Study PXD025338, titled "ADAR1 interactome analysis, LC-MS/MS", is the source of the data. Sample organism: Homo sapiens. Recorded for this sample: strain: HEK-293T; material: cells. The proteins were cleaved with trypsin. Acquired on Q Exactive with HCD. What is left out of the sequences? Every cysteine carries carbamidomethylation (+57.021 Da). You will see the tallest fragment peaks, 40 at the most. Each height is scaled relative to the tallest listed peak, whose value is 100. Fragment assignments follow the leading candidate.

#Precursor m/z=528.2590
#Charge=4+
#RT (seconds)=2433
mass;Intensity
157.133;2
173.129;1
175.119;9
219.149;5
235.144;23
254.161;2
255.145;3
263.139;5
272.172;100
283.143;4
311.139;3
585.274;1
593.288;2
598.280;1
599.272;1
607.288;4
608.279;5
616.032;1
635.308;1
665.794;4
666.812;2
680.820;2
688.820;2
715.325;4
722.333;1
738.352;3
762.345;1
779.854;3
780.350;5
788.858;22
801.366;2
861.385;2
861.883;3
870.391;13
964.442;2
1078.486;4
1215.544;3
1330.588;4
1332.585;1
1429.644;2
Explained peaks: [(175.119, "y1"), (235.144, "a2"), (254.161, "y2-H2O"), (255.145, "y2-NH3"), (263.139, "b2"), (272.172, "y2"), (283.143, "int YF-CO"), (311.139, "int YF"), (635.308, "y5"), (666.812, "y11-NH3++"), (738.352, "b12++"), (801.366, "y13++")]
Suggested sequence: VYFVDHNNRTTQFTDPR
P(correct): 90%
Alternative assignments: n/a
Molecular formula: C93H136N28O29
Error: +1.9 ppm
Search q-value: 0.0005
Source protein: E3 ubiquitin-protein ligase SMURF2 (SMURF2, Q9HAU4)